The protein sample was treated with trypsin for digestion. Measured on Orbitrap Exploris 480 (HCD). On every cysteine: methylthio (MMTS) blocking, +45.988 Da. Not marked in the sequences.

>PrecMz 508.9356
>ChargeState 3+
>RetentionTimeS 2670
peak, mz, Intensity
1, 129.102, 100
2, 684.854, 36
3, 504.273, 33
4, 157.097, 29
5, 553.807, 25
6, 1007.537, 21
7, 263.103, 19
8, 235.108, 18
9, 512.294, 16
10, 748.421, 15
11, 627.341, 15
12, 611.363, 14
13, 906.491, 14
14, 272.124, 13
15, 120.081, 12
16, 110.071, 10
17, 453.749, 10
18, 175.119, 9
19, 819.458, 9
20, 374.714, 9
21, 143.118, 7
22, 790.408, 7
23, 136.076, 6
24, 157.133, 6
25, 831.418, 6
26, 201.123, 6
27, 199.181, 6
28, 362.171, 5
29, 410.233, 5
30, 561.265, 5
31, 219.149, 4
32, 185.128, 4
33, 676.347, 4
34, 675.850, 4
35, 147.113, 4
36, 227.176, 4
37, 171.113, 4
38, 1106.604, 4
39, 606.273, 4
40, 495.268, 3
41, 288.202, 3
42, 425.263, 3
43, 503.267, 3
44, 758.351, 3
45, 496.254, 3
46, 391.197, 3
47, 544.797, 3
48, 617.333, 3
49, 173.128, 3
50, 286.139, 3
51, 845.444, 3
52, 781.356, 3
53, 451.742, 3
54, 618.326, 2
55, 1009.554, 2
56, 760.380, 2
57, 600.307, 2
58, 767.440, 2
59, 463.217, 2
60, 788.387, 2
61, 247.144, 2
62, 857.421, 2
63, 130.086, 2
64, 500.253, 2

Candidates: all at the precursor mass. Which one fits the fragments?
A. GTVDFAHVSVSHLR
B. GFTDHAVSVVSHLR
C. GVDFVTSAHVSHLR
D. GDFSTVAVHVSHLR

Selected: C, GVDFVTSAHVSHLR.

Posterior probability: 0.99
Interpreted peaks: y(1) 175.12 | y(2) 288.20 | y(3) 425.26 | y(4) 512.29 | y(5) 611.36 | y(6) 748.42 | y(6)++ 374.71 | y(7) 819.46 | y(7)++ 410.23 | y(8) 906.49 | y(8)++ 453.75 | y(9) 1007.54 | y(9)++ 504.27 | y(10) 1106.60 | y(10)++ 553.81 | y(11)++ 627.34 | y(12)++ 684.85 | b(2) 157.10 | b(3) 272.12 | b(13)++ 675.85 | y(4)-NH3 495.27 | y(10)-H2O++ 544.80 | y(12)-NH3++ 676.35 | b(5)-H2O 500.25 | a(2) 129.10 | internal VT-CO 173.13 | internal VT 201.12 | internal FV-CO 219.15 | internal DF-CO 235.11 | internal FV 247.14 | internal DF 263.10 | internal VDF 362.17 | internal DFVT 463.22 | H immonium 110.07 | F immonium 120.08